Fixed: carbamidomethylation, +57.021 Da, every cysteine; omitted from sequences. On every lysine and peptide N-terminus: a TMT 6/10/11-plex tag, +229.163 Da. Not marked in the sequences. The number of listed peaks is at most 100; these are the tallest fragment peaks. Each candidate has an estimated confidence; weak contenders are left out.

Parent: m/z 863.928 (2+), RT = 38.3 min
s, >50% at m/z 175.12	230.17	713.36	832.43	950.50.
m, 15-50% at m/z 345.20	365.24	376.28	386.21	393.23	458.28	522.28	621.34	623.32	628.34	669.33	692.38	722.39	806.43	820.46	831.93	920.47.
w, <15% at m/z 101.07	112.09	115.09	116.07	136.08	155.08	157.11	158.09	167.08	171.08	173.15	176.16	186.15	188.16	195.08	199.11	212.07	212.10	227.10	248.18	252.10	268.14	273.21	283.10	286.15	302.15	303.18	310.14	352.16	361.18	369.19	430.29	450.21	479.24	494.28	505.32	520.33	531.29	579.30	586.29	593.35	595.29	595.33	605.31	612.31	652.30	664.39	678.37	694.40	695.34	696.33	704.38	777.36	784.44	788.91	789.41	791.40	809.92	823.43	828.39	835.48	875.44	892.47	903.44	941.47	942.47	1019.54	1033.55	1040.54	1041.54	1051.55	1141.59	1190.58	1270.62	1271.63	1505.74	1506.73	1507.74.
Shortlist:
#1 YETVLDTPEM[+15.9949]QR - near certain, 98%
Modified residues: oxidation on M10 | Cleavages seen: 10 of 11 | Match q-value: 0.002 | Specificity: one end was not made by the enzyme | Order not shown by the fragments: P8-E9
Fragment assignments:
175.12 y1
303.18 y2
450.21 y3
777.36 y6
393.23 b1
522.28 b2
623.32 b3
722.39 b4
835.48 b5
950.50 b6
1051.55 b7
157.11 y1-H2O
158.09 y1-NH3
286.15 y2-NH3
386.21 y3-CH4SO
612.31 y5-CH4SO
713.36 y6-CH4SO
828.39 y7-CH4SO
941.47 y8-CH4SO
1040.54 y9-CH4SO
1141.59 y10-CH4SO
1270.62 y11-CH4SO
605.31 b3-H2O
704.38 b4-H2O
1033.55 b7-H2O
365.24 a1
494.28 a2
595.33 a3
694.40 a4
831.93 prec-CH4SO²⁺
101.07 Q immonium
112.09 R-NH3 immonium
136.08 Y immonium
230.17 cleaved tag
832.43 prec-CH4SO²⁺ isotope
942.47 y8-CH4SO isotope
1041.54 y9-CH4SO isotope

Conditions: Sample from Mus musculus. Proteins were digested with trypsin. MS instrument: Q Exactive | fragmentation: HCD.